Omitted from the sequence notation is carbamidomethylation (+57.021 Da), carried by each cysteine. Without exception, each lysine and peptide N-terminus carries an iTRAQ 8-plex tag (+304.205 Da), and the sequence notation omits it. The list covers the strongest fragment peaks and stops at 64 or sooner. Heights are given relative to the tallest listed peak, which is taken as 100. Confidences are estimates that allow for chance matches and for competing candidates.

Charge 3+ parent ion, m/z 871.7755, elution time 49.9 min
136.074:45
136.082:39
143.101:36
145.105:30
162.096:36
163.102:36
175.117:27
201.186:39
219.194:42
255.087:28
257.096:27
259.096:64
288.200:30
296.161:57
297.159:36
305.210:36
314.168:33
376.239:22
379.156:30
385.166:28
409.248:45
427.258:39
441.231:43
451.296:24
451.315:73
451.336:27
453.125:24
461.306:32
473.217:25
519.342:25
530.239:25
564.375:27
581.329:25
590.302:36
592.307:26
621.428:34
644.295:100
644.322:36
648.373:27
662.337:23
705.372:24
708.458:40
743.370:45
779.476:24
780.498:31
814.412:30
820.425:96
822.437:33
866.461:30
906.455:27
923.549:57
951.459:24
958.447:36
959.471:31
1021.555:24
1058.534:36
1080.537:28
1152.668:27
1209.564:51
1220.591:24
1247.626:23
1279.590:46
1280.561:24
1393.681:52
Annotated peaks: y1 +R 175.117; y5 644.295; y6 +V 743.370; y7 +A 814.412; y9 +SG 958.447; y11 +YV 1220.591; b2 +TI 519.342; b5 +EGD 820.425; b6 +M 951.459; b7 +E 1080.537; b8 +E 1209.564; b10 +AL 1393.681; internal EAL-H2O 296.161; internal EAL 314.168; imm Y 136.074; cleaved tag 305.210
Candidates, best first:
#1 TIEGDMEEALYVSGAVPEQDR (confidence 0.99)
Chemical formula: C104[13C]7H177N28[15N]O41S
Error: +17.7 ppm
Intensity explained: 31%
Neutral mass: 2612.305 Da
Residues the ladder does not order: T1-I2, E3-D5, A9-L10, Y11-V12, S13-G14, P17-D20

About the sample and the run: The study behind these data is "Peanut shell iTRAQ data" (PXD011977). Species: Arachis hypogaea. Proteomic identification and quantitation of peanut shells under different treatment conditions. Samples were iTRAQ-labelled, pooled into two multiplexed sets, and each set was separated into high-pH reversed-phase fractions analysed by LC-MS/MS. enzyme=trypsin. MS instrument: TripleTOF 5600.